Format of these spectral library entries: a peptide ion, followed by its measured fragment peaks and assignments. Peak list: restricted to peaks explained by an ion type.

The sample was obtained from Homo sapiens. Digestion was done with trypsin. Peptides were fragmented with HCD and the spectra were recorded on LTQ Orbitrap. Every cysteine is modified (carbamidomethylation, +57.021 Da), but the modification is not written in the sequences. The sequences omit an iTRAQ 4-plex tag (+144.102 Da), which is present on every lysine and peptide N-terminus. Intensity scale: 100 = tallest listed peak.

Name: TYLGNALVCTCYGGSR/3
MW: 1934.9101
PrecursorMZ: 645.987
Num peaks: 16
136.075 36 imm Y
145.108 22 whole tag
175.118 15 y1
376.193 46 y4
409.219 14 b2
494.307 13 a3
522.303 22 b3
539.255 42 y5
579.324 14 b4
693.367 91 b5
699.285 34 y6
736.410 8 a6
764.405 100 b6
800.335 26 y7
877.488 17 b7
960.362 11 y8
Probability correct: 0.90